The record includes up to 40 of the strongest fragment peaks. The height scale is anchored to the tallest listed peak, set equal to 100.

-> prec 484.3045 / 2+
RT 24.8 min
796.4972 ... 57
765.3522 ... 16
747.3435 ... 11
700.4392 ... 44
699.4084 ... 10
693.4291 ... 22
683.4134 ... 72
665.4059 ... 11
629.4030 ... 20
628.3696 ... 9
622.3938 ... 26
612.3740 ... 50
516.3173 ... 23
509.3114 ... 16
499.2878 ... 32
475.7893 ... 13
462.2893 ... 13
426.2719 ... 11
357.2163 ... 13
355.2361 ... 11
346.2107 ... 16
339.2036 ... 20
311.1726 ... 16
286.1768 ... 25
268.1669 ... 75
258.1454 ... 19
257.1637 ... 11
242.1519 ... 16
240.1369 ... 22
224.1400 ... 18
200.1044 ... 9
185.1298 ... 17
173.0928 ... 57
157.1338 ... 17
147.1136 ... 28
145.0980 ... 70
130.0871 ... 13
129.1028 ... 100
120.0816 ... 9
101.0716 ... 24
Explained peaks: none
Ranked matches: unassigned

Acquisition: Species of origin: Desulfofundulus sp. TPOSR. Recorded for this sample: strain: TPOSR (DSM 110707); genome: GCF_011393055.1; material: cells; treatment: lactate (20 mM) as electron donor; time: mid-exponential phase. The sample was digested using trypsin. Measured on Orbitrap Exploris 480 (HCD).